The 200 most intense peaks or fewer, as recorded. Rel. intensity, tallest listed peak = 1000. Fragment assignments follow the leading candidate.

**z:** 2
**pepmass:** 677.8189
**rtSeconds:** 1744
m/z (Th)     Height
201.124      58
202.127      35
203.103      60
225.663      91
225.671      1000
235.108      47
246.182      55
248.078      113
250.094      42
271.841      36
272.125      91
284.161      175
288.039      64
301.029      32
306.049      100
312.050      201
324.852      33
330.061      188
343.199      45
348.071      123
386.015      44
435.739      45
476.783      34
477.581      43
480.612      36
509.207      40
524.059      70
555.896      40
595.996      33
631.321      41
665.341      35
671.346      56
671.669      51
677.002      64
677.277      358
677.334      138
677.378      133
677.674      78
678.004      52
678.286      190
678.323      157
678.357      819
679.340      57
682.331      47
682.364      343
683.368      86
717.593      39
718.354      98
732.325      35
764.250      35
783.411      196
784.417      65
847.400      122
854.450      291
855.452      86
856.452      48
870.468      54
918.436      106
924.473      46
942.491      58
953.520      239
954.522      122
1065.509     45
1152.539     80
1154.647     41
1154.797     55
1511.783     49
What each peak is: 343.199 y3 +PVQ, 631.321 y5 +C[Carbamidomethyl]K, 718.354 y6 +S, 847.400 y7 +E, 918.436 y8 +A, 1065.509 y9 +F, 1152.539 y10 +S, 203.103 b2 +TT, 272.125 b3-H2O
Likeliest peptide: TTSFAESC[Carbamidomethyl]KPVQ - 90%
Chemical formula: C57H91N15O21S
Theoretical neutral mass: 1353.6235 Da
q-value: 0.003
Protein match: Glycogen synthase kinase-3 beta (GSK3B, P49841)
Specificity: one end was not made by the enzyme

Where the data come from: Sample species: Homo sapiens. Conditions of this sample: material: recombinant tau protein, isoform 0N3R; treatment: GSK3β kinase. The peptides come from proteins digested with trypsin. Setup: Orbitrap Exploris 480, HCD.